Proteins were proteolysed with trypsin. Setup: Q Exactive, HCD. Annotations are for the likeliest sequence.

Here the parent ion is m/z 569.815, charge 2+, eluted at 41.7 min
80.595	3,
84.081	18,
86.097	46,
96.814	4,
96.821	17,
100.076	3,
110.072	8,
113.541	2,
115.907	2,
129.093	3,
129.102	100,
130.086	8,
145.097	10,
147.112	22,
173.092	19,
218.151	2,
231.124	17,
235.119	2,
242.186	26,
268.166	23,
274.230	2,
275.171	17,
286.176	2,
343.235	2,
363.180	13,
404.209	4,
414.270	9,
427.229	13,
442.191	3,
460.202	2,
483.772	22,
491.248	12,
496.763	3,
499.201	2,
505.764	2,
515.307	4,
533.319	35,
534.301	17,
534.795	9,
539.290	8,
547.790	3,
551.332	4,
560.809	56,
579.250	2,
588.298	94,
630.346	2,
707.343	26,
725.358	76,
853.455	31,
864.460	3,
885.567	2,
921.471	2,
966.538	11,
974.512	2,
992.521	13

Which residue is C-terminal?
K = lysine.

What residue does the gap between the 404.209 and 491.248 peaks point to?
The interval measures 87.039 and matches serine (S), residue mass 87.032.

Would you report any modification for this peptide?
Nope.

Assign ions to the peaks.
147.11 y1; 218.15 y2; 275.17 y3; 404.21 y4; 491.25 y5; 588.30 y6; 725.36 y7; 363.18 y7^2; 853.46 y8; 427.23 y8^2; 966.54 y9; 483.77 y9^2; 534.30 y10^2; 173.09 b2; 286.18 b3; 414.27 b4; 551.33 b5; 864.46 b8; 921.47 b9; 992.52 b10; 496.76 b10^2; 129.10 y1-H2O; 130.09 y1-NH3; 707.34 y7-H2O; 268.17 b3-H2O; 533.32 b5-H2O; 974.51 b10-H2O; 145.10 a2; 560.81 parent-H2O^2; 235.12 int. HP; 242.19 int. IK; 343.24 int. TIK; 442.19 int. PSEGA; 84.08 K-NH3 immonium; 86.10 L/I immonium; 110.07 H immonium

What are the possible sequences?
* ATIKHPSEGAK | 99%

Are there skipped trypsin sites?
Cleavage did not occur after K4; the total is 1.